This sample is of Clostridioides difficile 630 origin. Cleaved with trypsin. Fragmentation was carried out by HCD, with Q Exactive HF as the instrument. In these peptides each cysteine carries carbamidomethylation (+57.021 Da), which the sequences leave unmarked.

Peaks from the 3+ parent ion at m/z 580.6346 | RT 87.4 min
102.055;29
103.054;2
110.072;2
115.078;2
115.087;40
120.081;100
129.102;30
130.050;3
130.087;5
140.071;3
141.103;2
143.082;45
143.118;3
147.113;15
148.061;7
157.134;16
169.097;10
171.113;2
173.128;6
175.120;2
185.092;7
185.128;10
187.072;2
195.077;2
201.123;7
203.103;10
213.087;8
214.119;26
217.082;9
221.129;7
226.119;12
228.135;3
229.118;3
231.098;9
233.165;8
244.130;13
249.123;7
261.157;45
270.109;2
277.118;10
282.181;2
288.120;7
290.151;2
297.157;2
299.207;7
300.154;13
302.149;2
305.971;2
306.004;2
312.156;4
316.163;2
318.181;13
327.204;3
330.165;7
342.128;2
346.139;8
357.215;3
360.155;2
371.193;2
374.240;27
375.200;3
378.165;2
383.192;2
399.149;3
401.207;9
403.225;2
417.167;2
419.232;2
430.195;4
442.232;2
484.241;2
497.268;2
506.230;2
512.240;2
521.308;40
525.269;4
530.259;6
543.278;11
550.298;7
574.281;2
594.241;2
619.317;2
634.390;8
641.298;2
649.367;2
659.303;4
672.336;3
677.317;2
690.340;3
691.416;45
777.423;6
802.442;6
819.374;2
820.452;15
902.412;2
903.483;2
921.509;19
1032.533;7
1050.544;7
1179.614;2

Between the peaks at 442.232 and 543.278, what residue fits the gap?
gap=101.046; residue=threonine (T); residue mass=101.048

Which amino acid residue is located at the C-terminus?
Lysine [K].

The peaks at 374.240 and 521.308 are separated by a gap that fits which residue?
The gap amounts to 147.068; the matching residue is phenylalanine (F) at residue mass 147.068.

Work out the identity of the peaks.
y1 at 147.11, y2 at 261.16, y3 at 374.24, y4 at 521.31, y5 at 634.39, y6 at 691.42, y7 at 820.45, y8 at 921.51, y9 at 1050.54, b2 at 143.08, b3 at 214.12, b4 at 327.20, b5 at 442.23, b6 at 543.28, b7 at 690.34, b8 at 819.37, y1-H2O at 129.10, y1-NH3 at 130.09, y2-NH3 at 244.13, y3-NH3 at 357.22, y7-H2O at 802.44, y8-H2O at 903.48, y9-H2O at 1032.53, y10-H2O at 1179.61, b6-H2O at 525.27, b7-H2O at 672.34, b9-H2O at 902.41, a2 at 115.09, a4 at 299.21, internal-GL-CO at 143.12, internal-AL-CO at 157.13, internal-GL at 171.11, internal-AL at 185.13, internal-EG at 187.07, internal-LD-CO at 201.12, internal-ET-CO at 203.10, internal-ET-H2O at 213.09, internal-DT at 217.08, internal-TF-CO at 221.13, internal-LN at 228.14, internal-LD at 229.12, internal-ET at 231.10, internal-TF at 249.12, internal-TEG-H2O at 270.11, internal-FE at 277.12, internal-TEG at 288.12, internal-ALD at 300.15, internal-LDT-H2O at 312.16, internal-GLF at 318.18, internal-LDT at 330.17, internal-TFE-H2O at 360.16, internal-AALD at 371.19, internal-FLN at 375.20, internal-TFE at 378.17, immonium E at 102.06, immonium F at 120.08

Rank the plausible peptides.
AAALDTFETEGLFLNK [0.99]